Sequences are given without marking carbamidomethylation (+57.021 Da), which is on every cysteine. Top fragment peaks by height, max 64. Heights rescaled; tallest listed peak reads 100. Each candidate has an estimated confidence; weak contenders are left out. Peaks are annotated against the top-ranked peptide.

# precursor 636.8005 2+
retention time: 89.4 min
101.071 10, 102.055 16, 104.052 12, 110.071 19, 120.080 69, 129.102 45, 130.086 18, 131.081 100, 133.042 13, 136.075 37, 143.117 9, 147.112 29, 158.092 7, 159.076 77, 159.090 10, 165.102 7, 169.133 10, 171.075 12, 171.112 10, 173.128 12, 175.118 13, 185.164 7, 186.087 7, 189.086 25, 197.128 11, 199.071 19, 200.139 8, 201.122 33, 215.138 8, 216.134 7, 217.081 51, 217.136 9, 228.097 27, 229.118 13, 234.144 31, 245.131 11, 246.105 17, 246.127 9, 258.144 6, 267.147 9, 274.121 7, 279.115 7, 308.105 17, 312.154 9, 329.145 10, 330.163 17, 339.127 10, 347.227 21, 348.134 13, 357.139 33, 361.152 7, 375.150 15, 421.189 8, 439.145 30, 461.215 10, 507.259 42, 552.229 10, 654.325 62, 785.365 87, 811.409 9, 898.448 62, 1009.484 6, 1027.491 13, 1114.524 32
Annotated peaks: 147.11 = y1 +K, 234.14 = y2 +S, 347.23 = y3 +L, 507.26 = y4 +C, 654.33 = y5 +F, 785.37 = y6 +M, 898.45 = y7 +I, 1027.49 = y8 +E, 1114.52 = y9 +S, 159.08 = b2 +SA, 246.11 = b3 +S, 375.15 = b4 +E, 129.10 = y1-H2O, 130.09 = y1-NH3, 216.13 = y2-H2O, 1009.48 = y8-H2O, 228.10 = b3-H2O, 357.14 = b4-H2O, 131.08 = a2, 173.13 = int. LS-CO, 189.09 = int. SE-CO, 199.07 = int. SE-H2O, 201.12 = int. LS, 217.08 = int. SE, 217.14 = int. IM-CO, 245.13 = int. IM, 246.13 = int. CL-CO, 274.12 = int. CL, 279.12 = int. MF, 308.11 = int. FC, 312.15 = int. SEI-H2O, 330.16 = int. SEI, 361.15 = int. CLS, 421.19 = int. FCL, 439.15 = int. MFC, 552.23 = int. IMFC, 102.06 = immonium E, 104.05 = immonium M, 120.08 = immonium F, 133.04 = immonium C(cam)
Proposed sequence: SASEIMFCLSK, 99%
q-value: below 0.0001
Protein match: VWFA domain-containing protein (MEDL_41568, A0A8S3T3Z8)
Position in protein: 388-398
Neutral mass: 1271.586 Da
Order not shown by the fragments: S1-A2

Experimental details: Organism: Mytilus edulis. The study tests how isolated mitochondria of the blue mussel respond to acute hypoxia-reoxygenation stress (10 min anoxia then 15 min reoxygenation) compared with normoxic controls. Enriched mitochondrial phosphoproteins were analysed by label-free LC-MS/MS in five biological replicates per condition. Proteins were proteolysed with trypsin. The mass spectrometer used for acquisition was Q Exactive.